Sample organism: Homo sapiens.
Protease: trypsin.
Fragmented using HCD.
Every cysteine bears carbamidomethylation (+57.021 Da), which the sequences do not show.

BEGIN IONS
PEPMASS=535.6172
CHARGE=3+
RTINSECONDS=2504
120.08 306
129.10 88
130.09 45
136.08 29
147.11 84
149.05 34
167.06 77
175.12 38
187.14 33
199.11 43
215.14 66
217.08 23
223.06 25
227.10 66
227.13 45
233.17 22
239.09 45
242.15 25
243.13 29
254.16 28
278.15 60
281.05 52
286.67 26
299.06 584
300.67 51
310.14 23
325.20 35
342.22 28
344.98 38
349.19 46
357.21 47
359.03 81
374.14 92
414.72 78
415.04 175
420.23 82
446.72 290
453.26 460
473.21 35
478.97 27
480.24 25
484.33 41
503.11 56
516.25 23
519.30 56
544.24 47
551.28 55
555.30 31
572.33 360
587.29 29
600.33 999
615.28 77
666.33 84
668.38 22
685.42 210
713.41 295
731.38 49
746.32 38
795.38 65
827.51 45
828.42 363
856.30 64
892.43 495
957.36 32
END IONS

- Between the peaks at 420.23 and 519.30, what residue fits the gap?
  A residue mass of 99.07, that of valine (V), matches the observed gap of 99.07.

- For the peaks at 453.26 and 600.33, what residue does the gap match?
  Subtraction gives 147.07, which matches the residue mass of phenylalanine (F) (147.07).

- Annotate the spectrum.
  120.08  imm. F
129.10  y1-H2O
130.09  y1-NH3
147.11  y1
199.11  internal PE-CO
227.10  internal PE
227.13  b4^2
242.15  internal VAA
254.16  b2
278.15  y2
300.67  b5^2
325.20  b3
349.19  y3
357.21  b6^2
374.14  internal PEM(ox)
414.72  y8-CH4SO^2
420.23  y4
446.72  y8^2
453.26  b4
473.21  internal PEM(ox)V
519.30  y5
544.24  internal PEM(ox)VA
572.33  a5
600.33  b5
615.28  internal PEM(ox)VAA
666.33  y6
685.42  a6
713.41  b6
731.38  y7-CH4SO
795.38  y7
828.42  y8-CH4SO
892.43  y8

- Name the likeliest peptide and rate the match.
  1. RPAQFLPEM(ox)VAAMK [confident]

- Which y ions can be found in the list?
  y1, y2, y3, y4, y5, y6, y7 and y8.

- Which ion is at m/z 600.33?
  Peak m/z 600.33 -> b5: the first 5 residues (RPAQF), charge 1+.

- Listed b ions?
  b2, b3, b4, b5 and b6.

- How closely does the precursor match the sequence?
  Calculated m/z: 535.6144; error: +5.2 ppm.